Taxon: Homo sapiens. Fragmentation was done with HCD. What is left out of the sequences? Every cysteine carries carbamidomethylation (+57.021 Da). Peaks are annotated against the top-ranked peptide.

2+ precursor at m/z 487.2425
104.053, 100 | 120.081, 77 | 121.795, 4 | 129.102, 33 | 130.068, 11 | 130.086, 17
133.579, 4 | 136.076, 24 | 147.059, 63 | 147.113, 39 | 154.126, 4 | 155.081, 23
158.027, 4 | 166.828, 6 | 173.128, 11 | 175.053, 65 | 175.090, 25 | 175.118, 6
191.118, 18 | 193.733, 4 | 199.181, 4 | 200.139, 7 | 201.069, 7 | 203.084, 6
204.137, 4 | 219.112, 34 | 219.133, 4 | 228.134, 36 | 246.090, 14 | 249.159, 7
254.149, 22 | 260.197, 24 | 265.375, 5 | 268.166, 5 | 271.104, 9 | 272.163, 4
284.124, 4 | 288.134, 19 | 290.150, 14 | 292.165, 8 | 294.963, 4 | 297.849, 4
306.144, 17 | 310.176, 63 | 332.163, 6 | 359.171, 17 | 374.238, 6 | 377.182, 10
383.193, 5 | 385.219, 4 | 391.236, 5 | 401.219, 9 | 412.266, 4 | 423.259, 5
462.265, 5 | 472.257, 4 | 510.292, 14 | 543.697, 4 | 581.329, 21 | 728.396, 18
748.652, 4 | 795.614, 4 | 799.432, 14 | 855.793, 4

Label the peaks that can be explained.
y1 +K (147.11), y2 +Y (310.18), y3 +I (423.26), y4 +S (510.29), y5 +A (581.33), y6 +F (728.40), y7 +A (799.43), b1 +(carb)-M (175.05), b2 +A (246.09), y1-H2O (129.10), y1-NH3 (130.09), y2-H2O (292.17), a1 (147.06), internal-AF-CO (191.12), internal-AF (219.11), internal-ASI-H2O (254.15), internal-ASI (272.16), internal-FAS-H2O (288.13), internal-AFA (290.15), internal-FAS (306.14), internal-AFAS (377.18), immonium M (104.05), immonium F (120.08), immonium Y (136.08)

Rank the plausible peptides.
(carb)-MAFASIYK
Estimated confidence: confident
Lower-ranked matches: n/a

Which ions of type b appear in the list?
b1 and b2.